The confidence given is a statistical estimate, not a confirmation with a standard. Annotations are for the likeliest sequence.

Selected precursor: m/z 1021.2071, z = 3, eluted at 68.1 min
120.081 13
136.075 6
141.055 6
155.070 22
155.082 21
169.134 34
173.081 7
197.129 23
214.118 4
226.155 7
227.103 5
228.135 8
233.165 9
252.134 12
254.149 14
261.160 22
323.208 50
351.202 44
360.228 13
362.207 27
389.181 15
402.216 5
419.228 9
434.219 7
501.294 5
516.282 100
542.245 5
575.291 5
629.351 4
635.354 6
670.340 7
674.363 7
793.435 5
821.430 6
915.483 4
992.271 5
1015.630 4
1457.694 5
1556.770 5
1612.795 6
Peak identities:
362.207 y3 +PVF
419.228 y4 +G
516.282 y5 +P
261.160 b2 +FL
360.228 b3 +V
635.354 b6 +FAG
821.430 b7 +W
233.165 a2
793.435 a7
252.134 int PGP
254.149 int GPV
351.202 int PGPV
542.245 int PETVD
670.340 int PETVDK
120.081 Imm-F
Match: FLVFAGWPETVDKPEVSFLNVGIPGPVF [strong, 90%]
Chemical formula: C150H217N31O38; Monoisotopic mass: 3060.6001 Da; Intensity explained: 52%; Measured neutral mass: 3060.599 Da; Cleavage: one end was not made by the enzyme; Order not fixed by the main ion series: F1-L2, F4-G6, P8-I23, P26-F28

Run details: Source species: Methylomonas sp. Protease for the digest: trypsin. Tandem mass spectra were obtained on Q Exactive Plus by means of HCD fragmentation.